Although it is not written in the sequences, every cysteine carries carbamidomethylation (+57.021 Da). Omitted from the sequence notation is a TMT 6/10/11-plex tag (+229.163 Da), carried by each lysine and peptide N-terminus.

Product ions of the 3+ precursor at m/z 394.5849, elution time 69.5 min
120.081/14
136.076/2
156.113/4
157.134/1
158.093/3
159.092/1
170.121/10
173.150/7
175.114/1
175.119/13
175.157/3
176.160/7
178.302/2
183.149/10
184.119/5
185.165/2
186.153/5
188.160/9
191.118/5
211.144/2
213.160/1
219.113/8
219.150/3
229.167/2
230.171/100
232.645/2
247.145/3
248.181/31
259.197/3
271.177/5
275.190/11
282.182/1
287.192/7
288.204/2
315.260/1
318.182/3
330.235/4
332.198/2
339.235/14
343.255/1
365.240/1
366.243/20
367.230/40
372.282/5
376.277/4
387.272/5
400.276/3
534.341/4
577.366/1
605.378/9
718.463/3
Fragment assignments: intact tag 230.171 | b1 367.230 | a1 339.235 | imm. F 120.081 | y1 175.119 | y5 605.378 | y2-NH3 271.177 | y3 387.272 | b1^2 184.119 | y4 534.341 | y6 718.463 | y1-NH3 158.093 | int(AFV) 318.182 | b2^2 232.645 | y2 288.204 | int(LAF) 332.198 | int(PLA) 282.182 | b3 577.366
Best hit: HPLAFVIR
Posterior probability: 0.99
Modifications: only the fixed ones
Molecular formula: C54[13C]4H93N14[15N]O11
Explained intensity: 56%
Cleavages seen: 7 of 7
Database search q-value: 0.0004
Protein: Large ribosomal subunit protein uL30-like 1 (Rpl7l1, Q9D8M4)
Residues: 85-92

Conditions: The sample comes from Mus musculus. Conditions of this sample: material: spinal cord, Triton X-100 insoluble fraction; extract: 0.5% Triton X-100 insoluble fraction. Digestion enzyme: trypsin. MS/MS acquired on Orbitrap Fusion Lumos.